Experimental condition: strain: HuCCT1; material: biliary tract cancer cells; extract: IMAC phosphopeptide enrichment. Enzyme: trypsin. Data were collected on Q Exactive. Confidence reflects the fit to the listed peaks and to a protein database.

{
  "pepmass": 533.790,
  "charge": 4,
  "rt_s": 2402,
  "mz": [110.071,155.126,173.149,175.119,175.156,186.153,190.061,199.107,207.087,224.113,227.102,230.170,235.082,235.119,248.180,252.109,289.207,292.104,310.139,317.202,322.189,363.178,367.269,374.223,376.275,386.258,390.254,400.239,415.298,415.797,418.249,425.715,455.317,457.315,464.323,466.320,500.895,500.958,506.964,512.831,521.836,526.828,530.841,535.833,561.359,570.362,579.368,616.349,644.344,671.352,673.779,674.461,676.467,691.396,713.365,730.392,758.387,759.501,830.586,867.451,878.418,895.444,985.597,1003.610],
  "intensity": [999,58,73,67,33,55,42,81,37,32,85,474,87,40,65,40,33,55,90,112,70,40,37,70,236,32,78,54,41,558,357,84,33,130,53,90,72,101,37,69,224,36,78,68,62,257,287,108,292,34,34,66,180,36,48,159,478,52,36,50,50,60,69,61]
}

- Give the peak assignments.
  {"y1": 376.275, "y2++": 367.269, "y3": 830.586, "y3++": 415.797, "b1": 317.202, "b2": 418.249, "b4": 644.344, "b5": 758.387, "b6": 895.444, "y4-H3PO4++": 457.315, "y5-H3PO4++": 521.836, "y6-H3PO4++": 570.362, "b2-H2O": 400.239, "b6-NH3": 878.418, "a1": 289.207, "a2": 390.254, "a4": 616.349, "a5": 730.392, "a6": 867.451, "int TP": 199.107, "int NH-CO": 224.113, "int PE": 227.102, "int HP": 235.119, "int NH": 252.109, "int PK[TMT6plex]": 455.317, "imm(H)": 110.071, "whole tag": 230.170}

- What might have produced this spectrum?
  [TMT6plex]-STPENHPET[Phospho]PK[TMT6plex]K[TMT6plex]
How sure: firm